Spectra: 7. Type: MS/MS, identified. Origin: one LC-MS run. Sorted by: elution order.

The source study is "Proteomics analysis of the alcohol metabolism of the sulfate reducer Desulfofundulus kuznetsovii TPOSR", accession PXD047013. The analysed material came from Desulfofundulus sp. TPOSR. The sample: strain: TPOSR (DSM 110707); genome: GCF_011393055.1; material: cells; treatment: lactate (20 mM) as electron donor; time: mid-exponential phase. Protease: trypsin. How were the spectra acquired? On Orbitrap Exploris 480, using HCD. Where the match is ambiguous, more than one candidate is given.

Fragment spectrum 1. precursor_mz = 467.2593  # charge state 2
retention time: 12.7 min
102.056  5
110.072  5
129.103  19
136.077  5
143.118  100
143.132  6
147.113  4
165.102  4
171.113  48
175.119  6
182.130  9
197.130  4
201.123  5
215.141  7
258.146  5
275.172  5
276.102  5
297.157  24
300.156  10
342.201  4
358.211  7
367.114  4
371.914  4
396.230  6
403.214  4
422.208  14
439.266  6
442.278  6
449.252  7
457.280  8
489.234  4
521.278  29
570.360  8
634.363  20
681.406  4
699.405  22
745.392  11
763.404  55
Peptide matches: {"AVEIVM(ox)QK": "99%"}
Modified residues: oxidation on M6; Error: +4.2 ppm; Share of listed intensity explained: 76%
What each peak is:
mz,ion
143.118,a2
763.404,y6
171.113,b2
521.278,y4
699.405,y6-CH4SO
634.363,y5
129.103,y1-H2O
422.208,y3
745.392,y6-H2O
300.156,b3
570.360,y5-CH4SO
457.280,y4-CH4SO
358.211,y3-CH4SO
102.056,imm. E
276.102,internal M(ox)Q
258.146,y2-NH3
275.172,y2
342.201,internal VEI
147.113,y1

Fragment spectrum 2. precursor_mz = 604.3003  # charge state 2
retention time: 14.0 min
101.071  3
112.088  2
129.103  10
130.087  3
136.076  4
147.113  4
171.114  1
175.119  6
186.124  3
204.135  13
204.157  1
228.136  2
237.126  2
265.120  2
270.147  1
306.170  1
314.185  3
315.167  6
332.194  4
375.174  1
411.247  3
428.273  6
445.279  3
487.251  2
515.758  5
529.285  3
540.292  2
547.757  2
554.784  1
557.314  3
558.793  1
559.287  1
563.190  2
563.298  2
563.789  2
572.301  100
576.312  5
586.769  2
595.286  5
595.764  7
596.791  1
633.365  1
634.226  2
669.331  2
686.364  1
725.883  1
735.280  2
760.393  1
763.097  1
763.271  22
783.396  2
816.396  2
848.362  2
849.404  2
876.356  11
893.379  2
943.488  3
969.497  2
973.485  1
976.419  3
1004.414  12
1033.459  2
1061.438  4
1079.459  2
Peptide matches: {"LGGM(ox)FEEPRR": "90%"}
Modified residues: oxidation on M4; Error: +3.7 ppm; Share of listed intensity explained: 46%; From protein: Fe-S oxidoreductase (SAMN02745219_00785, A0A1M6CWW4)
What each peak is:
mz,ion
572.301,precursor-CH4SO++
428.273,y3
175.119,y1
595.286,precursor-H2O++
515.758,y9-CH4SO++
557.314,y4
411.247,y3-NH3
816.396,y6-NH3
228.136,b3
669.331,y5-NH3
547.757,y9++
112.088,imm. R-NH3
1033.459,b9
540.292,y4-NH3
686.364,y5
375.174,b4
973.485,y8-CH4SO
171.114,b2

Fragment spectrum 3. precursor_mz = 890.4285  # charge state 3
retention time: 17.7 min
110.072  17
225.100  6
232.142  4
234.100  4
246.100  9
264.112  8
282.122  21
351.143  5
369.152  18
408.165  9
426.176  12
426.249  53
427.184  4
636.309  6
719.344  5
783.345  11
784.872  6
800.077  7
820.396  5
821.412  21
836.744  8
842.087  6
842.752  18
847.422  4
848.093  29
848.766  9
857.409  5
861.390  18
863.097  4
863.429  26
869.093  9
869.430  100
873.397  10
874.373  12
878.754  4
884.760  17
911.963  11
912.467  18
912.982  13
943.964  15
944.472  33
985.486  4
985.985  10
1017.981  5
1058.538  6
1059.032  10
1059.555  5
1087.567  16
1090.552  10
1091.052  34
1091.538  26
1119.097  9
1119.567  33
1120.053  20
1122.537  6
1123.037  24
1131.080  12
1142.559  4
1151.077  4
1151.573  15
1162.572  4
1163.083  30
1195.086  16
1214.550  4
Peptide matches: {"GSHSGPLM(ox)PVSM(ox)QQATPSRFDGPPR": "90%"}
Modified residues: oxidation on M8 and oxidation on M12; Error: +5.6 ppm; Share of listed intensity explained: 34%; From protein: Fructose-1,6-bisphosphate aldolase/phosphatase (fbp, A0A1M6EZI1)
What each peak is:
mz,ion
426.249,y4
944.472,y17++ 13C
282.122,b3
912.467,y17-CH4SO++ 13C
369.152,b4
861.390,b17-NH3++
110.072,imm. H
884.760,precursor-NH3+++
943.964,y17++
426.176,b5
783.345,b8
911.963,y17-CH4SO++
1090.552,y20-CH4SO++
869.093,precursor-CH4SO+++
408.165,b5-H2O
264.112,b3-H2O
636.309,b7
1122.537,y20++
351.143,b4-H2O
719.344,b8-CH4SO
1151.077,y21++
1142.559,y21-NH3++

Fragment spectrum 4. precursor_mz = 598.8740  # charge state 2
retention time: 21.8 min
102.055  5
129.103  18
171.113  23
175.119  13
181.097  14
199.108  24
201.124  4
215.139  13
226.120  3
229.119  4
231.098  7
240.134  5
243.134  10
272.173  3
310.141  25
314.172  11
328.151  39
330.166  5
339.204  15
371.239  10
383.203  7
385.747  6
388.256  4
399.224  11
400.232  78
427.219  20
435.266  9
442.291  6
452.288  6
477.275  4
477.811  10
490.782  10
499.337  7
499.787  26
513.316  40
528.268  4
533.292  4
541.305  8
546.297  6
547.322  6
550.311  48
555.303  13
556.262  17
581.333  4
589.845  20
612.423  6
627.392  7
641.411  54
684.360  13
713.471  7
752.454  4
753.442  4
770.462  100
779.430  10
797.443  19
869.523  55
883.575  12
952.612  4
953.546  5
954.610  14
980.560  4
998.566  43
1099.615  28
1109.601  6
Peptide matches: {"ELALGTIKPVR": "90%"}
Modified residues: none; Error: +3.8 ppm; Share of listed intensity explained: 13%; From protein: DNA-binding transcriptional regulator, LysR family (SAMN02745219_01473, A0A1M6FHP0)
What each peak is:
mz,ion
954.610,y9
175.119,y1
215.139,a2
883.575,y8
314.172,b3
477.811,y9++
371.239,y3
243.134,b2
499.337,y4
713.471,y6
385.747,y7++
442.291,y8++
612.423,y5
102.055,a1

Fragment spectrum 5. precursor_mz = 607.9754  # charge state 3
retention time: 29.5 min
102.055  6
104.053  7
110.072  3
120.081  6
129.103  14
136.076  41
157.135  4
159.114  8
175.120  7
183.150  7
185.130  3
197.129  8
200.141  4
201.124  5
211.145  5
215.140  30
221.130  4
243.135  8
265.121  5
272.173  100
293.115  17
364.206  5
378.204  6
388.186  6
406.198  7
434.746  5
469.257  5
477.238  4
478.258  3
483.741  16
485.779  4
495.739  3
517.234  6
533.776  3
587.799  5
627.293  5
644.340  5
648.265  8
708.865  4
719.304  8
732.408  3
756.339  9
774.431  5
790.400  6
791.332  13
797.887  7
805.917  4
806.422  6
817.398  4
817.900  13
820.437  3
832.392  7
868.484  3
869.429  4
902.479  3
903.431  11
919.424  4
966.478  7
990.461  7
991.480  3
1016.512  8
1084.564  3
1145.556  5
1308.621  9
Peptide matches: {"EIYELAIAKGMESDPR": "99%"}
Modified residues: none; Error: +3.6 ppm; Share of listed intensity explained: 56%; From protein: Putative GTP cyclohydrolase 1 type 2, NIF3 family (SAMN02745219_01371, A0A1M6F5F7)
What each peak is:
mz,ion
272.173,y2
136.076,imm. Y
215.140,a2
293.115,internal YE
791.332,y7
243.135,b2
406.198,b3
990.461,y9
175.120,y1
104.053,imm. M
388.186,b3-H2O
790.400,y14++
102.055,a1
378.204,a3
517.234,b4-H2O
644.340,y12++
265.121,internal YE-CO
587.799,y11++
919.424,y8
157.135,internal LA-CO
477.238,internal YELA
708.865,y13++
200.141,internal AK
495.739,y9++
185.130,internal LA

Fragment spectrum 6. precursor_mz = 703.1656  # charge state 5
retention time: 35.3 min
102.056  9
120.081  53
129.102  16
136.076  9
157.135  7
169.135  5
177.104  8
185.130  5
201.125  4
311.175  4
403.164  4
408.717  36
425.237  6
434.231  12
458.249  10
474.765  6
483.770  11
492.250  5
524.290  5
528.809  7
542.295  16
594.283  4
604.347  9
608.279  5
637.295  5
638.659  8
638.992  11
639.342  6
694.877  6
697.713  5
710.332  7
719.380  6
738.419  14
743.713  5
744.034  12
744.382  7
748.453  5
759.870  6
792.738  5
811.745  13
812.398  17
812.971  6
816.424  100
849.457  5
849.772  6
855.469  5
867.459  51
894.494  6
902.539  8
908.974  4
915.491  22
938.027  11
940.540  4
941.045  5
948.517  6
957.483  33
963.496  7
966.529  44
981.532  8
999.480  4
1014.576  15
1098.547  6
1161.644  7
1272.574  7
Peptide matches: {"KAGPSTPVEVLGFSEVPHAGDQFFVVPDEKTAR": "90%"}
Modified residues: none; Error: +3.8 ppm; Share of listed intensity explained: 69%; From protein: Translation initiation factor IF-2 (infB, A0A1M6B4N7)
What each peak is:
mz,ion
816.424,y7
120.081,imm. F
867.459,b9
966.529,b10
408.717,y7++
957.483,y17++
915.491,y8
542.295,b6
1014.576,y9
738.419,b8
811.745,y22+++
434.231,b9++
483.770,b10++
638.992,y17+++ 13C
458.249,y8++
102.056,imm. E
604.347,y5
638.659,y17+++
1161.644,y10
639.342,b7
948.517,b10-H2O
474.765,b10-H2O++
719.380,y6
425.237,b9-H2O++
849.457,b9-H2O
792.738,y21+++
524.290,b6-H2O
743.713,y20+++
908.974,y16++
311.175,b7-H2O++

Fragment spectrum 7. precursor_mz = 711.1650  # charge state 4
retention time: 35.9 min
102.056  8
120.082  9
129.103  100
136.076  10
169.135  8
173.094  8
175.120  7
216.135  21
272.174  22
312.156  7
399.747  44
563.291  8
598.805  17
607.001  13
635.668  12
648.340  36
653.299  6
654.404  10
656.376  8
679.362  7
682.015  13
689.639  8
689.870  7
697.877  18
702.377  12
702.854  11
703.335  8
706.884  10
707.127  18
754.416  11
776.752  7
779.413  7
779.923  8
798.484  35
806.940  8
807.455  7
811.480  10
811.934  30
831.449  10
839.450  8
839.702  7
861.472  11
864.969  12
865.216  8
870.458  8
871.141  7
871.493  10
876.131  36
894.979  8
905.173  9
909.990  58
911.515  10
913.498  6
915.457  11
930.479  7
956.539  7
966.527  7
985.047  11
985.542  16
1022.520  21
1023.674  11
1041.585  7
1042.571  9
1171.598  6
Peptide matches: {"AEKAGVKLLLPVDLVVAEAARPEAEPR": "90%"}
Modified residues: none; Error: +6.5 ppm; Share of listed intensity explained: 30%; From protein: Phosphoglycerate kinase (pgk, A0A1M6C497)
What each peak is:
mz,ion
909.990,y17++
648.340,y12++
811.934,y15++
272.174,y2
697.877,y13++
598.805,y11++
607.001,y17+++
754.416,y14++
861.472,y16++
1023.674,b10
102.056,imm. E
563.291,y10++
173.094,a2
312.156,b3-NH3
175.120,y1
966.527,y18++